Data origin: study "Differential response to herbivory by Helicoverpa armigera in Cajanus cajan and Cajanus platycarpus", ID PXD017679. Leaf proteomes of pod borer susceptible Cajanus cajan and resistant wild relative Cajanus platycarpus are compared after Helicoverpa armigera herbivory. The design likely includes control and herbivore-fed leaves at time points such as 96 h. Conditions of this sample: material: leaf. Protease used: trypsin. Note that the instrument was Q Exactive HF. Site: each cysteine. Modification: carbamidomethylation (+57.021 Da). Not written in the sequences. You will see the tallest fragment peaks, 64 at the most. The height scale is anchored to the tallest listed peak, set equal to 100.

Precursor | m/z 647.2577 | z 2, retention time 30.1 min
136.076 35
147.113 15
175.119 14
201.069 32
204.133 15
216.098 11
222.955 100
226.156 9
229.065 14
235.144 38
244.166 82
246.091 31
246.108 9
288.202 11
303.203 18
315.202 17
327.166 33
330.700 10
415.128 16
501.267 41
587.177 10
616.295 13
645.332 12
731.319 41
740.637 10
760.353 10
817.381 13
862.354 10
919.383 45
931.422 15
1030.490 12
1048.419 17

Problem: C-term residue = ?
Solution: K = lysine.

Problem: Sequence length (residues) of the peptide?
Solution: Number of residues: 12.

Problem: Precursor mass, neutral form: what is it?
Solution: Mass (neutral) 1292.501 Da, computed as (m/z − 1.00728) × 2.

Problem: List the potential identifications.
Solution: MNEGMDDGEAPK [secure]

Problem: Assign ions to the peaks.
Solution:
147.113,y1
226.156,y2-H2O
229.065,b2-NH3
244.166,y2
246.091,b2
315.202,y3
415.128,b4-NH3
501.267,y5
616.295,y6
731.319,y7
862.354,y8
919.383,y9
1048.419,y10

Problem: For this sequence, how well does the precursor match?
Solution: -0.4 ppm, based on a calculated m/z of 647.2579.

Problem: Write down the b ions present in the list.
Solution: b2.

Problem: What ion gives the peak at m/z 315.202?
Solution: Assignment for m/z 315.202: y3, i.e. the last 3 residues (APK), charge 1+.